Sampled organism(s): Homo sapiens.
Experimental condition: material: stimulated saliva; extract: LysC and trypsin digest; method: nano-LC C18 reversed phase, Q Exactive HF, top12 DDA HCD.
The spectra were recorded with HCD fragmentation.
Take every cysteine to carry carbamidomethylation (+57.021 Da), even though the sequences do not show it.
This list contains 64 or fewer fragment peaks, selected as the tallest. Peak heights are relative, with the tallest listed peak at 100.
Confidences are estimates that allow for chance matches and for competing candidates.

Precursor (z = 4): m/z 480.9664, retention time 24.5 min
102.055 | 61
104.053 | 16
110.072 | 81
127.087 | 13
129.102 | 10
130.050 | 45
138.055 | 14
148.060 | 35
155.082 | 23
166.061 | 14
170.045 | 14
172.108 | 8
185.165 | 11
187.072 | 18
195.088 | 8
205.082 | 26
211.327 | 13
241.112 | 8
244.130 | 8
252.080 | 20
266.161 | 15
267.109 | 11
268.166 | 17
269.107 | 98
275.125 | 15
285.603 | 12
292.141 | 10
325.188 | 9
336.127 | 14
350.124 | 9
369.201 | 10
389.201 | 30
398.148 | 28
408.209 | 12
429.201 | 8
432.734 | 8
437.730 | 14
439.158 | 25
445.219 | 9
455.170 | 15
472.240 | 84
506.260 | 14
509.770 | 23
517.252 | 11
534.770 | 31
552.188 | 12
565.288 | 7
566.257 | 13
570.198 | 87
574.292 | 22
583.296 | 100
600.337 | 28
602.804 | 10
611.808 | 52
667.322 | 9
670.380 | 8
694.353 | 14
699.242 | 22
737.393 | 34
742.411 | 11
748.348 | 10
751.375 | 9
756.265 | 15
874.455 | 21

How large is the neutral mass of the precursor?
The expression (m/z − 1.00728) × 4 evaluates to 1919.836 Da.

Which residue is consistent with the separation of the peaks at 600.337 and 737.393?
The observed gap, 137.056, agrees with the residue mass of histidine (H), 137.059.

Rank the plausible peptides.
{"MHEGDEGPGHHHKPGLGE": "high, 99%"}

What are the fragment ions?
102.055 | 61 imm. E
104.053 | 16 imm. M
110.072 | 81 imm. H
127.087 | 13 int(GP-CO)
129.102 | 10 none
130.050 | 45 y1-H2O
138.055 | 14 none
148.060 | 35 y1
155.082 | 23 int(GP)
166.061 | 14 none
170.045 | 14 none
172.108 | 8 none
185.165 | 11 none
187.072 | 18 y2-H2O
195.088 | 8 int(GH)
205.082 | 26 y2
211.327 | 13 none
241.112 | 8 a2
244.130 | 8 none
252.080 | 20 none
266.161 | 15 int(HK)
267.109 | 11 int(HE)
268.166 | 17 int(PGL)
269.107 | 98 b2
275.125 | 15 int(HH)
285.603 | 12 b5(2+)
292.141 | 10 int(PGH)
325.188 | 9 int(PGLG)
336.127 | 14 none
350.124 | 9 b6(2+)
369.201 | 10 y7(2+)
389.201 | 30 y11(3+)
398.148 | 28 b3
408.209 | 12 y12(3+)
429.201 | 8 int(PGHH)
432.734 | 8 none
437.730 | 14 y8(2+)
439.158 | 25 int(HEGD)
445.219 | 9 none
455.170 | 15 b4
472.240 | 84 y5
506.260 | 14 y9(2+)
509.770 | 23 none
517.252 | 11 none
534.770 | 31 y10(2+)
552.188 | 12 b5-H2O
565.288 | 7 none
566.257 | 13 int(PGHHH)
570.198 | 87 b5
574.292 | 22 y11-H2O(2+)
583.296 | 100 y11(2+)
600.337 | 28 y6
602.804 | 10 y12-H2O(2+)
611.808 | 52 y12(2+)
667.322 | 9 y13-H2O(2+)
670.380 | 8 none
694.353 | 14 int(PGHHHK)
699.242 | 22 b6
737.393 | 34 y7
742.411 | 11 none
748.348 | 10 none
751.375 | 9 none
756.265 | 15 b7
874.455 | 21 y8

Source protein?
Protein S100-A9 (S100A9, P06702), residues 94 to 111.